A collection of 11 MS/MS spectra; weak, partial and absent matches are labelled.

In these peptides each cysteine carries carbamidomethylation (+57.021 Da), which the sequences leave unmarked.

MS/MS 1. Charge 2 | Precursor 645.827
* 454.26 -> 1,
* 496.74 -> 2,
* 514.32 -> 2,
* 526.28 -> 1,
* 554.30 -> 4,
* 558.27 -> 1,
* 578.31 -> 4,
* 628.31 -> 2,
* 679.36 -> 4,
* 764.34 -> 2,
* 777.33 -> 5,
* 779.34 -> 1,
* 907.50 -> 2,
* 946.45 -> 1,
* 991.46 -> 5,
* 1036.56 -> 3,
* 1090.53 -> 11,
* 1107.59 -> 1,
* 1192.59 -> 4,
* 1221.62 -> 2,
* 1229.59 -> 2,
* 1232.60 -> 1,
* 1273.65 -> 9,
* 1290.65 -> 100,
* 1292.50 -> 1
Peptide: VTVK(+86.04)QEETDR
Probability: 0.40
Not ruled out: none in contention
What each peak is: 514.32 (b4) | 777.33 (y6) | 991.46 (y7) | 1090.53 (y8) | 1290.65 (parent)

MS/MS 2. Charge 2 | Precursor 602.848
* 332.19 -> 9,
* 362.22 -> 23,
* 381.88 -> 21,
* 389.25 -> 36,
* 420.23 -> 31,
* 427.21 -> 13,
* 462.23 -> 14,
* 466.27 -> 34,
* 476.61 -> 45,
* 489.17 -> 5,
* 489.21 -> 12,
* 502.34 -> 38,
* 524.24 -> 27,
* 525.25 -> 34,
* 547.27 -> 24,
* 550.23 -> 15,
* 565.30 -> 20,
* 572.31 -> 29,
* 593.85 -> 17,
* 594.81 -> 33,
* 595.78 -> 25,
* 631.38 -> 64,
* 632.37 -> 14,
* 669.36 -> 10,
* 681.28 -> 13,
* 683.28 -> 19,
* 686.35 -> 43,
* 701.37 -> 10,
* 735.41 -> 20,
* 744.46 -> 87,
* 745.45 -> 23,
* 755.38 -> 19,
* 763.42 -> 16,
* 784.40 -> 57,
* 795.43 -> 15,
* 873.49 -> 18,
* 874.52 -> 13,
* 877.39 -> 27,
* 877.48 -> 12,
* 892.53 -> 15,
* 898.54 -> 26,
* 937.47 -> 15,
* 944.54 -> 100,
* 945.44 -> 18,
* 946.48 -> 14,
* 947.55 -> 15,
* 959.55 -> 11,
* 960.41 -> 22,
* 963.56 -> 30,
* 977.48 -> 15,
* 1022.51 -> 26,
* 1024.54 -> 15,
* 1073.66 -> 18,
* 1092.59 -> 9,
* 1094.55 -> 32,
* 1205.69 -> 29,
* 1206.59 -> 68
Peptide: LFAELEIK(+86.04)R
Probability: 0.90
Not ruled out: none in contention
Protein: DnaJ homolog subfamily C member 8 (Dnajc8, Q6NZB0)
What each peak is: 332.19 (b3) | 389.25 (y2) | 502.34 (y3) | 593.85 (parent-H2O++) | 631.38 (y4) | 744.46 (y5) | 873.49 (y6) | 944.54 (y7)

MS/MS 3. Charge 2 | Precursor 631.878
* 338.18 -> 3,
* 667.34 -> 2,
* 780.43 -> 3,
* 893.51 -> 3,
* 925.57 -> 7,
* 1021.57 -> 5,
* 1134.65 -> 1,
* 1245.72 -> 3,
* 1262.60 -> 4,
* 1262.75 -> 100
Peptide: KLQLIK(+86.04)DYR
Probability: 0.85
Not ruled out: none in contention
Protein: 14-3-3 protein theta (Ywhaq, P68254)
What each peak is: 338.18 (y2) | 667.34 (y4) | 780.43 (y5) | 893.51 (y6) | 925.57 (b7) | 1021.57 (y7) | 1134.65 (y8) | 1262.75 (parent)

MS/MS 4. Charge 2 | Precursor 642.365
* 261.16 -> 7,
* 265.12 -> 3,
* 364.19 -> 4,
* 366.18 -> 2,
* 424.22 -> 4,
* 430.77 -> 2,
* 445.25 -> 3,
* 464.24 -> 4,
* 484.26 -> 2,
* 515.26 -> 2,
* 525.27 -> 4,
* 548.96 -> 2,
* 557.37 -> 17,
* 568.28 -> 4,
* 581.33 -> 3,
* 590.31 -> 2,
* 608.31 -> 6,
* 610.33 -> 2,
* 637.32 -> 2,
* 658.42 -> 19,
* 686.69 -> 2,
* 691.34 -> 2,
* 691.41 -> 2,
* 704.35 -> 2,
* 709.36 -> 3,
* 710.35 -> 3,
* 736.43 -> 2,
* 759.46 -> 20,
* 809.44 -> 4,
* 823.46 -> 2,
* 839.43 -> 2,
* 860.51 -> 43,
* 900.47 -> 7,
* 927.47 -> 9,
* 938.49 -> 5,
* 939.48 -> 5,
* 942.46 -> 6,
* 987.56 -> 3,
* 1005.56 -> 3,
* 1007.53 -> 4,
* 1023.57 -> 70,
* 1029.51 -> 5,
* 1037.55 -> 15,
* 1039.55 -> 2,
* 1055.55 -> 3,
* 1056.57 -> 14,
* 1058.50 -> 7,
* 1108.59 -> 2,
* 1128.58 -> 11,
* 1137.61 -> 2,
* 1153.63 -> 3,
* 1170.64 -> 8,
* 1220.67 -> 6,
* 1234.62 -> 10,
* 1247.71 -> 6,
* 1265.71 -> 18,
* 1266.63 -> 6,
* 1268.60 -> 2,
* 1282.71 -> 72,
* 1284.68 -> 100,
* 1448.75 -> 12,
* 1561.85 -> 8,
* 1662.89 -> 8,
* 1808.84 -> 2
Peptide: IFYTTTPVK(+86.04)K
Probability: 0.85
Not ruled out: none in contention
Protein: Endoribonuclease LACTB2 (Lactb2, Q99KR3)
What each peak is: 261.16 (b2) | 424.22 (b3) | 525.27 (b4) | 557.37 (y4) | 608.31 (b5-H2O) | 658.42 (y5) | 709.36 (b6-H2O) | 759.46 (y6) | 860.51 (y7) | 1005.56 (y8-H2O) | 1023.57 (y8) | 1137.61 (b9) | 1153.63 (y9-NH3) | 1170.64 (y9)

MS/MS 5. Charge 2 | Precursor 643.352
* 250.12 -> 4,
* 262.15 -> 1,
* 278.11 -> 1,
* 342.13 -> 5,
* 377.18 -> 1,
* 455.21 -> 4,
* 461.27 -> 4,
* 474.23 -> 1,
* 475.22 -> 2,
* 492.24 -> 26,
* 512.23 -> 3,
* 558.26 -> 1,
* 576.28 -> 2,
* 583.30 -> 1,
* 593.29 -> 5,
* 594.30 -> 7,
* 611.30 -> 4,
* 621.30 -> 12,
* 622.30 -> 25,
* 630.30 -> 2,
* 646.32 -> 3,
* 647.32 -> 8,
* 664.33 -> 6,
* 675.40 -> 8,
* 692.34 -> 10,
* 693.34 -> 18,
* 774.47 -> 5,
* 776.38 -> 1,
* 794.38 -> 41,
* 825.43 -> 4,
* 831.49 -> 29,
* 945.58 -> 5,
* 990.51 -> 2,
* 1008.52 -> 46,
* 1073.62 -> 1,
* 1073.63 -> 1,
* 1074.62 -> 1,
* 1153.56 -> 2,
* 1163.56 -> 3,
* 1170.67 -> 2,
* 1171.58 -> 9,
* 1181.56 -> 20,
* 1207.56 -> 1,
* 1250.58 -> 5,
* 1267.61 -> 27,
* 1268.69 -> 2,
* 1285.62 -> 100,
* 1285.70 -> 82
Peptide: DPELGVK(+86.04)SVQK
Probability: 0.40
Not ruled out: none in contention
What each peak is: 342.13 (b3) | 455.21 (b4) | 461.27 (y4) | 512.23 (b5) | 593.29 (b6-H2O) | 611.30 (b6) | 675.40 (y5) | 774.47 (y6) | 825.43 (b7) | 831.49 (y7) | 1073.62 (y9) | 1074.62 (y9 iso1) | 1170.67 (y10) | 1285.70 (parent)

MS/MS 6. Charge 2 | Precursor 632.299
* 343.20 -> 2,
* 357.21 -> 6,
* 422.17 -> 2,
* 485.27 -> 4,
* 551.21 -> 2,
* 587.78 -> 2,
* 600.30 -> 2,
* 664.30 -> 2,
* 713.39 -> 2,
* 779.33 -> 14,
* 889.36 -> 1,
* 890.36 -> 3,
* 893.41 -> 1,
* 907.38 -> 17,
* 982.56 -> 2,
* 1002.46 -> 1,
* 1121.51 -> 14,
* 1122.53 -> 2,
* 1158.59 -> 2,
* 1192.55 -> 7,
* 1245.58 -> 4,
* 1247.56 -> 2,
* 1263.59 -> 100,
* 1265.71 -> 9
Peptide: AAK(+86.04)QDLECDK
Probability: 0.90
Not ruled out: none in contention
Protein: Cingulin-like protein 1 (Cgnl1, Q6AW69)
What each peak is: 357.21 (b3) | 422.17 (y3) | 485.27 (b4) | 551.21 (y4) | 587.78 (y9-H2O++) | 600.30 (b5) | 664.30 (y5) | 713.39 (b6) | 779.33 (y6) | 889.36 (y7-H2O) | 890.36 (y7-NH3) | 907.38 (y7) | 1002.46 (b8) | 1121.51 (y8) | 1192.55 (y9) | 1263.59 (parent)

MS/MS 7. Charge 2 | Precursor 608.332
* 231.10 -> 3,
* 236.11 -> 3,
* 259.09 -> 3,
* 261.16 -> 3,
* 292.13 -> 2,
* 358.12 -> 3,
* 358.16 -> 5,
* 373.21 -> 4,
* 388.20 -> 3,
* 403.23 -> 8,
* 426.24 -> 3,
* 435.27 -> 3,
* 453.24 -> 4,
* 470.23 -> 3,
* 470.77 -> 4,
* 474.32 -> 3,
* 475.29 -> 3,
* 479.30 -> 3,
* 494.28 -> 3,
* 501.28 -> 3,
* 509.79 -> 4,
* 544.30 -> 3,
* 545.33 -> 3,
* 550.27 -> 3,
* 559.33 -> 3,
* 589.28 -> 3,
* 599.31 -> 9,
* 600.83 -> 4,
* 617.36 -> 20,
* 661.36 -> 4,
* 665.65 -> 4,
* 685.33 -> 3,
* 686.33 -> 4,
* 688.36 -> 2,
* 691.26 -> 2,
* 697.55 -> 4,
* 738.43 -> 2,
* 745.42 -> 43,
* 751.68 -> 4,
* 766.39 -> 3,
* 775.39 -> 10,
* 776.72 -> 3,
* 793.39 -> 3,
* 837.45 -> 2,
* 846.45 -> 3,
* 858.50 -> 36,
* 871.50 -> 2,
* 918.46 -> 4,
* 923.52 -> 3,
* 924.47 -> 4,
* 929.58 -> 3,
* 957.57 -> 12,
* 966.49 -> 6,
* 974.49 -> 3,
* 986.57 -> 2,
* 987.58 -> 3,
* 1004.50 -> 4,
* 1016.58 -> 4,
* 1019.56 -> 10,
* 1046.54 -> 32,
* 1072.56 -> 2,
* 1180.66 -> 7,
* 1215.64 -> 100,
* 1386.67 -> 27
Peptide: EEVLQK(+86.04)EVR
Probability: 0.90
Not ruled out: none in contention
Protein: Utrophin (Utrn, E9Q6R7)
What each peak is: 231.10 (a2) | 259.09 (b2) | 358.16 (b3) | 373.21 (y5++) | 403.23 (y3) | 453.24 (b4-H2O) | 470.77 (y7-NH3++) | 479.30 (y7++) | 599.31 (b5) | 617.36 (y4) | 745.42 (y5) | 858.50 (y6) | 924.47 (b7-H2O) | 957.57 (y7)

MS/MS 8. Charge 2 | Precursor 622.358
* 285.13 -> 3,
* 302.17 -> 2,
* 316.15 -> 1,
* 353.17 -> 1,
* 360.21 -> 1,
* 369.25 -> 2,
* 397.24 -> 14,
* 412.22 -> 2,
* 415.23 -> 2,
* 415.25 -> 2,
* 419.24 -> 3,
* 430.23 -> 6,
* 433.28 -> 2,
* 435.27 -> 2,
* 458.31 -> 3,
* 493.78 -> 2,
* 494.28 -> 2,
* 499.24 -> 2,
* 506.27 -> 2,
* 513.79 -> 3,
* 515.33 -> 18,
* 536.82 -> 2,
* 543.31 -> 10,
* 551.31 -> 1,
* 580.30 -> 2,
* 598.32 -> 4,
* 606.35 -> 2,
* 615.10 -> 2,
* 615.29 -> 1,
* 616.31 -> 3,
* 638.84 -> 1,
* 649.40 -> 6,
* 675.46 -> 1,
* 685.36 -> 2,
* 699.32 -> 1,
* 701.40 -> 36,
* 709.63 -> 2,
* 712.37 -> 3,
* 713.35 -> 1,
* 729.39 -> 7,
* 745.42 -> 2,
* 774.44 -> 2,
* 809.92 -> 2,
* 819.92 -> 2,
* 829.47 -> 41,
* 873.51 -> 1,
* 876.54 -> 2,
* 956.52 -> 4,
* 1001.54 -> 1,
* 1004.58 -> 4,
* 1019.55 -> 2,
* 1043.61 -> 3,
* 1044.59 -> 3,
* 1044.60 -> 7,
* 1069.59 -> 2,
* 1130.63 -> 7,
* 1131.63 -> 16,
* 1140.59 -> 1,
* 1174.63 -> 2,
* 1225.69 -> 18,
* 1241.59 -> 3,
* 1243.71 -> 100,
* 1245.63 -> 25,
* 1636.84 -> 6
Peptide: ISK(+86.04)QWGGLLR
Probability: 0.90
Not ruled out: none in contention
Protein: Phospholipid scramblase 3 (Plscr3, Q9JIZ9)
What each peak is: 397.24 (b3-H2O) | 412.22 (SK(+86.04)Q-H2O internal) | 415.23 (y7++) | 415.25 (b3) | 430.23 (SK(+86.04)Q internal) | 458.31 (y4) | 513.79 (y8-NH3++) | 515.33 (y5) | 543.31 (b4) | 616.31 (SK(+86.04)QW internal) | 701.40 (y6) | 712.37 (b5-NH3) | 729.39 (b5) | 829.47 (y7) | 956.52 (b8) | 1043.61 (y8) | 1069.59 (b9) | 1130.63 (y9) | 1243.71 (parent)

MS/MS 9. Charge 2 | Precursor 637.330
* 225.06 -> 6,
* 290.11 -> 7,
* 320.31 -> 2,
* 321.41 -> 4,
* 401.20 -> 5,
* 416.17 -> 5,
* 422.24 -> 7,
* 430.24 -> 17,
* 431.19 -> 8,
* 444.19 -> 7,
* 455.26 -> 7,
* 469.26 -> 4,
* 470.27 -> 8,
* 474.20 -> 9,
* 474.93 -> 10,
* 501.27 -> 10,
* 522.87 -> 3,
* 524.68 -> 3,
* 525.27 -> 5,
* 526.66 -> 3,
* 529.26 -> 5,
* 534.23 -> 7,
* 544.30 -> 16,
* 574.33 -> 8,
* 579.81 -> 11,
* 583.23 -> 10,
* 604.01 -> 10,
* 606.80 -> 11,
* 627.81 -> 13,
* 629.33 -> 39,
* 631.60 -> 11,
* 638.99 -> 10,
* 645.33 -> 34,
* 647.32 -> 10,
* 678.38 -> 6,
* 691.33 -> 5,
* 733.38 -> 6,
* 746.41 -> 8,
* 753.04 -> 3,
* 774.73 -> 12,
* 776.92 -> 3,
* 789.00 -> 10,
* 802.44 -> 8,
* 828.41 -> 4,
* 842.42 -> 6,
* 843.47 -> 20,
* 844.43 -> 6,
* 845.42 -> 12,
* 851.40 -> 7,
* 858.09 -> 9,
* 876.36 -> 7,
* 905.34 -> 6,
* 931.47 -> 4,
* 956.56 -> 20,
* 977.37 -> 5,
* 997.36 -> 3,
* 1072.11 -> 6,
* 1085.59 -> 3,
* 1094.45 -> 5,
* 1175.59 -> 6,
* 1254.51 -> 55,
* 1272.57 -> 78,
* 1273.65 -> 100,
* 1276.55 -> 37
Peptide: DAMLK(+86.04)QAPASR
Probability: 0.90
Not ruled out: none in contention
Protein: Septin-9 (Septin9, Q80UG5)
What each peak is: 290.11 (a3) | 422.24 (y7++) | 430.24 (y4) | 431.19 (b4) | 470.27 (y8-NH3++) | 501.27 (y5) | 544.30 (y9++) | 579.81 (y10++) | 629.33 (y6) | 645.33 (b5) | 843.47 (y7) | 844.43 (b7) | 956.56 (y8) | 1273.65 (parent)

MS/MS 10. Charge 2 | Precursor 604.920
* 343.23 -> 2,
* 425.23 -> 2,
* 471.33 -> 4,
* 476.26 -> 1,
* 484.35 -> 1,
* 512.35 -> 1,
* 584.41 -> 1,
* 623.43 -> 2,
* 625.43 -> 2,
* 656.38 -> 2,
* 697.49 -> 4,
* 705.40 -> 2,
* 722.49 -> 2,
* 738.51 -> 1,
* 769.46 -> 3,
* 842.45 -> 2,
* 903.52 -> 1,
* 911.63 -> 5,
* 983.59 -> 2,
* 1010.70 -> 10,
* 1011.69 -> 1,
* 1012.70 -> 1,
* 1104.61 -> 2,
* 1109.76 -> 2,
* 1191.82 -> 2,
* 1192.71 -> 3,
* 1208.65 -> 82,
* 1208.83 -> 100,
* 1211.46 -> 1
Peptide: VVVK(+86.04)ILKPVK
Probability: 0.40
Not ruled out: none in contention
What each peak is: 343.23 (y3) | 471.33 (y4) | 484.35 (a4) | 512.35 (b4) | 584.41 (y5) | 625.43 (b5) | 697.49 (y6) | 738.51 (b6) | 911.63 (y7) | 1010.70 (y8) | 1109.76 (y9) | 1208.83 (parent)

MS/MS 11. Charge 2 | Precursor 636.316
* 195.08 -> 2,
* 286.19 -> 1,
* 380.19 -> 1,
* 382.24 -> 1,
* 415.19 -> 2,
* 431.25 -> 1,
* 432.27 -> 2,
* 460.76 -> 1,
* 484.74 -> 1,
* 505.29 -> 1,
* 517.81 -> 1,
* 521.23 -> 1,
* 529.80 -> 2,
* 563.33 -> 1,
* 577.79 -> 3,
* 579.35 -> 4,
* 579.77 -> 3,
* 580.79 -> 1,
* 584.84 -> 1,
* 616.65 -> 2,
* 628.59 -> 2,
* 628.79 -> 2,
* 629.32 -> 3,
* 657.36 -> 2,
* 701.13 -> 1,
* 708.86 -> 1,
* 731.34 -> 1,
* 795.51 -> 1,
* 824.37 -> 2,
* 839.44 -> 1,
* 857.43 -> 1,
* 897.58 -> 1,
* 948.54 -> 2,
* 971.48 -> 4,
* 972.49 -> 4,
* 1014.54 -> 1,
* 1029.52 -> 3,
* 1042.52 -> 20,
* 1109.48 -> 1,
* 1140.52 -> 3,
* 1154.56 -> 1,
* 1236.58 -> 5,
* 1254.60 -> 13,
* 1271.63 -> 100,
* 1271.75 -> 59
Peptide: TQANDYFK(+86.04)AK
Probability: 0.25
Not ruled out: TQANDYFKAK(+86.04) 0.10
What each peak is (top candidate): 415.19 (b4) | 432.27 (y3) | 579.35 (y4) | 839.44 (y6-H2O) | 857.43 (y6) | 971.48 (y7) | 972.49 (y7 iso1) | 1042.52 (y8) | 1271.63 (parent)

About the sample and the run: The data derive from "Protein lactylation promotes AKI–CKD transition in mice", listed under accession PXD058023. The sample was prepared from Mus musculus. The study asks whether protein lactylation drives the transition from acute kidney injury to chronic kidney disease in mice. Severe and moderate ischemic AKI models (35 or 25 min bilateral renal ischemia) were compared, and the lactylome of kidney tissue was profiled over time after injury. Digestion protease: trypsin. Which instrument? timsTOF Pro. Where isotope peaks gave a fragment's charge, it was converted to its singly charged m/z.